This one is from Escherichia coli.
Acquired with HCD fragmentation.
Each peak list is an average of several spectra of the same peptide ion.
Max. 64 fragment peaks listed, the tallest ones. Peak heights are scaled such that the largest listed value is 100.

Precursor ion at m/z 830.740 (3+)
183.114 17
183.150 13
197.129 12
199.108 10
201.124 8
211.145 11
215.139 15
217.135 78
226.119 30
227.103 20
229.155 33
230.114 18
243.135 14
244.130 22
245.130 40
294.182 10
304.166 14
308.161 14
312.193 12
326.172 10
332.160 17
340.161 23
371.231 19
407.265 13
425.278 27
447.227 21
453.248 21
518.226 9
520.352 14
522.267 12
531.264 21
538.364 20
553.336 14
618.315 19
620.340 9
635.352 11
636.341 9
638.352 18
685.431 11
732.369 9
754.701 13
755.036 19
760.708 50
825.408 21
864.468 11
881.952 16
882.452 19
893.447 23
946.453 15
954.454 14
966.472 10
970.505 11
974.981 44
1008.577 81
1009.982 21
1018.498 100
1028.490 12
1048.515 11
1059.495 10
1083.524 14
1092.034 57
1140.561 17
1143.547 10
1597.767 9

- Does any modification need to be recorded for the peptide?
  Yes; cyclisation to pyroglutamate on Q1.

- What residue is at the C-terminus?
  The residue is lysine (K).

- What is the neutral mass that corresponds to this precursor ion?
  The value is 2489.198 Da, the product of (m/z − 1.00728) and 3.

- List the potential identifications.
  Q[-17.0265]VPFSGEIWIDRADFREEANK [99%]

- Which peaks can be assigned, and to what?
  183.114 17 a(2)+
183.150 13 ?
197.129 12 ?
199.108 10 ?
201.124 8 ?
211.145 11 ?
215.139 15 ?
217.135 78 ?
226.119 30 ?
227.103 20 ?
229.155 33 ?
230.114 18 ?
243.135 14 ?
244.130 22 y(2)-NH3+
245.130 40 ?
294.182 10 ?
304.166 14 ?
308.161 14 b(3)+
312.193 12 ?
326.172 10 ?
332.160 17 internal PFS
340.161 23 ?
371.231 19 ?
407.265 13 ?
425.278 27 ?
447.227 21 y(7)++
453.248 21 ?
518.226 9 internal PFSGE
520.352 14 ?
522.267 12 ?
531.264 21 y(9)-H2O++
538.364 20 ?
553.336 14 ?
618.315 19 y(10)++
620.340 9 ?
635.352 11 ?
636.341 9 ?
638.352 18 ?
685.431 11 ?
732.369 9 y(12)++
754.701 13 ?
755.036 19 ?
760.708 50 y(19)+++
825.408 21 y(13)++
864.468 11 ?
881.952 16 y(14)++
882.452 19 y(14)++ iso1
893.447 23 y(7)+
946.453 15 ?
954.454 14 ?
966.472 10 y(16)-NH3++
970.505 11 ?
974.981 44 y(16)++
1008.577 81 ?
1009.982 21 y(17)-NH3++
1018.498 100 y(17)++
1028.490 12 ?
1048.515 11 ?
1059.495 10 ?
1083.524 14 y(18)-NH3++
1092.034 57 y(18)++
1140.561 17 b(10)+
1143.547 10 ?
1597.767 9 b(14)+